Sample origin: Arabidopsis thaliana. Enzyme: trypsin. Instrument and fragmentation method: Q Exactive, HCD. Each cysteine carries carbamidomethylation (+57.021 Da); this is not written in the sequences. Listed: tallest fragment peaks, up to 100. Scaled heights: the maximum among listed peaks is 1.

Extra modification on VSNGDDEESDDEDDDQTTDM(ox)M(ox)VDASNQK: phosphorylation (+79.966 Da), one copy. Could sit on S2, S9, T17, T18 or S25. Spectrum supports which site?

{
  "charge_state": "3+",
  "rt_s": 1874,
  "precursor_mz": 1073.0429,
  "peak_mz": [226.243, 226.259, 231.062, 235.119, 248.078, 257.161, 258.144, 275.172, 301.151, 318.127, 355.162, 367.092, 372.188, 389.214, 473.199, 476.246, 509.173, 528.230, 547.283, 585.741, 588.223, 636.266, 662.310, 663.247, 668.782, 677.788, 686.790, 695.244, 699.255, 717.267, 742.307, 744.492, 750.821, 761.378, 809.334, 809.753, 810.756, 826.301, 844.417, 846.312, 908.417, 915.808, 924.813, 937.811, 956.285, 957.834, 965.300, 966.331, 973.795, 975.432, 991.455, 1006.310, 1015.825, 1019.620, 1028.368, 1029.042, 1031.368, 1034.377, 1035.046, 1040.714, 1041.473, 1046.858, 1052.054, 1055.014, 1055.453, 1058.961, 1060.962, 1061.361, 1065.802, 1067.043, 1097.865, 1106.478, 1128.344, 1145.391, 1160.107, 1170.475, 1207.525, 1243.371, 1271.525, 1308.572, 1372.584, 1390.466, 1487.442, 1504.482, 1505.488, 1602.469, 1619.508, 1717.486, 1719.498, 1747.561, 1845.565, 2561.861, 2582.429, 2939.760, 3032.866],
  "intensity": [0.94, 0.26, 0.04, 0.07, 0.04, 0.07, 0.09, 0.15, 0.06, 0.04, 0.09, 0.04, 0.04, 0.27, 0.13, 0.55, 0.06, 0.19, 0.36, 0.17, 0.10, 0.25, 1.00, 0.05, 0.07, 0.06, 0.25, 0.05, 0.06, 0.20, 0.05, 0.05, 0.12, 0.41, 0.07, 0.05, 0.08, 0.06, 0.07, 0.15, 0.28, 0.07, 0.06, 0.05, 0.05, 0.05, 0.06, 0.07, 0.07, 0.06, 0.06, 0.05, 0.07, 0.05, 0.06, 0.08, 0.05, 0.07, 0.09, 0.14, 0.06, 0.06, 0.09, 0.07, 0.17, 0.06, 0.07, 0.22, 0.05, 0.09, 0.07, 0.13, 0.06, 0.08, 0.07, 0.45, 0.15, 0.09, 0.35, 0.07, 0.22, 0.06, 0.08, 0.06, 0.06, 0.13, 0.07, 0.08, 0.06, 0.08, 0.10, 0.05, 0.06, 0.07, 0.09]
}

Take b5 at 473.199, b7 at 717.267 and b8 at 846.312: this evidence fits S9 and not S2. The fragment evidence, y12^2+ at 686.790, y12 at 1372.584 and b14 at 1602.469, agrees with S9 but not with T17. y11^2+ at 636.266, y12^2+ at 686.790 and y11 at 1271.525: consistent with S9, not with T18. S9 is the site: VSNGDDEES(ph)DDEDDDQTTDM(ox)M(ox)VDASNQK.

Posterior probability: 99%
Assignments:
y2 275.172
y3 389.214
y4 476.246
y5 547.283
y6 662.310
y7 761.378
y8 908.417
y9 1055.453
y9^2+ 528.230
y10 1170.475
y10^2+ 585.741
y11 1271.525
y11^2+ 636.266
y12 1372.584
y12^2+ 686.790
y13^2+ 750.821
b3 301.151
b5 473.199
b6 588.223
b7 717.267
b8 846.312
b10 1128.344
b11 1243.371
b13 1487.442
b14 1602.469
b15 1717.486
b16 1845.565
y2-18 257.161
y2-17 258.144
y3-17 372.188
y8-64 844.417
y9-64 991.455
y10-64 1106.478
y11-64 1207.525
y12-64 1308.572
y12-18^2+ 677.788
y13-17^2+ 742.307
b7-18 699.255
b11-98 1145.391
b14-98 1504.482
b15-98 1619.508
b16-98 1747.561
prec-18^3+ 1067.043
int(DD) 231.062
int(TTD) 318.127
int(DM(ox)M(ox)V) 509.173
b14-98 iso1 1505.488